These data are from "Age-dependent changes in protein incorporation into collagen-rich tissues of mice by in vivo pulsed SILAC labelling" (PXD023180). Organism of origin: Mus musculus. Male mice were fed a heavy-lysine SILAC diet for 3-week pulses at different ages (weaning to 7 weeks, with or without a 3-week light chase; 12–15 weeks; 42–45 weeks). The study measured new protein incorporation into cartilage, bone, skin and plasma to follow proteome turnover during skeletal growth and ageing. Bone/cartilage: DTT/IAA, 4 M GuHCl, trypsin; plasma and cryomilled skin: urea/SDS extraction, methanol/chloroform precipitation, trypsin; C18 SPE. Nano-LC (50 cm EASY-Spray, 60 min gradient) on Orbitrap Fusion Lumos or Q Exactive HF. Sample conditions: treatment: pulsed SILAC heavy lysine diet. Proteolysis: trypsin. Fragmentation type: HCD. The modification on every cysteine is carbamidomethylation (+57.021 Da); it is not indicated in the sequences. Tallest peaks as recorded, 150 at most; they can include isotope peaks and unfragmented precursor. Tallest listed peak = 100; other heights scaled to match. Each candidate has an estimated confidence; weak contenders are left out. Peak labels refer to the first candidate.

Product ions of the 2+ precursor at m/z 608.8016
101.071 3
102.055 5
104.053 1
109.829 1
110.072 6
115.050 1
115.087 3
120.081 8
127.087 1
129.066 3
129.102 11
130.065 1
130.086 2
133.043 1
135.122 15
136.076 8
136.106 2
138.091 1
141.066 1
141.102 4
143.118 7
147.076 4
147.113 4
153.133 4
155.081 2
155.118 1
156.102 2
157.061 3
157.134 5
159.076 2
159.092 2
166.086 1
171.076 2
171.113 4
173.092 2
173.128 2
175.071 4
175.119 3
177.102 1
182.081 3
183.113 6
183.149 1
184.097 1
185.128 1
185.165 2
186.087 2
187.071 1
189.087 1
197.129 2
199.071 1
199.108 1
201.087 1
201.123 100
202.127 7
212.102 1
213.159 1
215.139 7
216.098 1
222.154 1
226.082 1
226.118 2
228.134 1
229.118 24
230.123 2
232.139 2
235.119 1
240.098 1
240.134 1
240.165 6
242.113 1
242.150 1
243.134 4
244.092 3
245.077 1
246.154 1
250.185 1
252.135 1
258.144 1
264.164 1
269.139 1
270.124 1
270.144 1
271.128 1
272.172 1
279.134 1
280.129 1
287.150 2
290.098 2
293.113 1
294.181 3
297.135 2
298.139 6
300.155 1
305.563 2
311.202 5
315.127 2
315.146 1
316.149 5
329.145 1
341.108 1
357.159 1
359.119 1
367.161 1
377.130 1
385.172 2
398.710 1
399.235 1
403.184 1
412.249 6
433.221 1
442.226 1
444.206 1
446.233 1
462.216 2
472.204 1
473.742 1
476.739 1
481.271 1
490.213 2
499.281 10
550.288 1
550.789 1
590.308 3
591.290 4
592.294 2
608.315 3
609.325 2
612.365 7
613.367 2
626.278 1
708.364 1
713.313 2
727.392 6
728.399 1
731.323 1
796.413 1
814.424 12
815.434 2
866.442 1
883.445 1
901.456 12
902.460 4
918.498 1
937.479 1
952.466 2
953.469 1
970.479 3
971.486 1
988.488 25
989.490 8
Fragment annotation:
- 153.133: y1
- 240.165: y2
- 311.202: y3
- 412.249: y4
- 499.281: y5
- 612.365: y6
- 727.392: y7
- 814.424: y8
- 901.456: y9
- 988.488: y10
- 229.118: b2
- 316.149: b3
- 403.184: b4
- 490.213: b5
- 135.122: y1-H2O
- 136.106: y1-NH3
- 222.154: y2-H2O
- 481.271: y5-H2O
- 796.413: y8-H2O
- 398.710: y8-H2O++
- 883.445: y9-H2O
- 442.226: y9-H2O++
- 970.479: y10-H2O
- 298.139: b3-H2O
- 385.172: b4-H2O
- 472.204: b5-H2O
- 201.123: a2
- 462.216: a5
- 141.066: internal-AS-H2O
- 147.076: internal-SS-CO
- 155.081: internal-TA-H2O
- 157.061: internal-SS-H2O
- 159.076: internal-AS
- 171.076: internal-ST-H2O
- 173.092: internal-TA
- 175.071: internal-SS
- 189.087: internal-ST
- 290.098: internal-SSD
- 377.130: internal-SSSD
- 202.127: a2 M+1
- 230.123: b2 M+1
- 613.367: y6 M+1
- 728.399: y7 M+1
- 815.434: y8 M+1
- 902.460: y9 M+1
- 971.486: y10-H2O M+1
- 989.490: y10 M+1
Match: DLSSSDLSTASK[Label:13C(6)] [high, 99%]
Monoisotopic mass: 1215.5926 Da; Stretches of unproven order: D1-L2